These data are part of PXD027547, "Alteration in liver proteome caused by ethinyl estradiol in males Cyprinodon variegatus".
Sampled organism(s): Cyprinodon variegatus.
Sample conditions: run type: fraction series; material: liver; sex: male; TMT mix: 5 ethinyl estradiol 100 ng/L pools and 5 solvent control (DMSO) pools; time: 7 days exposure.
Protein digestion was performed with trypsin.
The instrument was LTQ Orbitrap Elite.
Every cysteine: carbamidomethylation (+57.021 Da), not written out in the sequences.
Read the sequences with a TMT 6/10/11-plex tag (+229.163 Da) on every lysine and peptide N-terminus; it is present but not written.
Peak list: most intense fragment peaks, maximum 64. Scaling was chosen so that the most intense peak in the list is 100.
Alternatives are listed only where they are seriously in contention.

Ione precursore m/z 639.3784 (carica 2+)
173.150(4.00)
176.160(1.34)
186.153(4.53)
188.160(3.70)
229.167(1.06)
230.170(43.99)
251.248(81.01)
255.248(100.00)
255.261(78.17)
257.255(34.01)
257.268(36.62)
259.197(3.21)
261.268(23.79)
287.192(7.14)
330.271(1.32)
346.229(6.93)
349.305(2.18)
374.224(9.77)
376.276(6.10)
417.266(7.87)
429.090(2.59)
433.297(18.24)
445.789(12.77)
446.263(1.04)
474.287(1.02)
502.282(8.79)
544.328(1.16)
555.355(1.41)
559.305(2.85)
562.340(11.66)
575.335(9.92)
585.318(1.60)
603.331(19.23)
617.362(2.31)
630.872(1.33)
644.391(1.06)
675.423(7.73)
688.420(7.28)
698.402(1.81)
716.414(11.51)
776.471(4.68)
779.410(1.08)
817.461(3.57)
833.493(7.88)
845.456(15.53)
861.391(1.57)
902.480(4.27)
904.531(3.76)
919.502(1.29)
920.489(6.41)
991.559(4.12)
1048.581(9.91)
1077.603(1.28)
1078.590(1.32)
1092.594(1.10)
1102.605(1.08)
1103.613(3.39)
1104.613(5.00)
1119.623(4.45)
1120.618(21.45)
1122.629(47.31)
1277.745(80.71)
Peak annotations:
- whole tag, 230.170
- a1, 259.197
- b1, 287.192
- a2, 346.229
- b2, 374.224
- y1, 376.276
- a3, 417.266
- y2, 433.297
- a4, 474.287
- b4, 502.282
- y3-H2O, 544.328
- y3, 562.340
- a5, 575.335
- b5-H2O, 585.318
- b5, 603.331
- y4, 675.423
- a6, 688.420
- b6-H2O, 698.402
- b6, 716.414
- y5, 776.471
- a7, 817.461
- y6, 833.493
- b7, 845.456
- b8, 902.480
- y7, 904.531
- y8, 991.559
- precursor, 1277.745
Suggested sequence: GSAGTLEGK - near certain, 99%
PTMs: only the fixed ones | Molecular formula: C49[13C]8H98N12[15N]2O18 | Calculated mass: 1276.7393 Da | Precursor mass error: +2.3 ppm | Matched intensity: 38% | Bond coverage: 8 of 8 | Protein: Alcohol dehydrogenase 1-like (A0A3Q2GMJ4) | Position in protein: 116-124 | Protein's organism: Cyprinodon variegatus | Order not fixed by the main ion series: none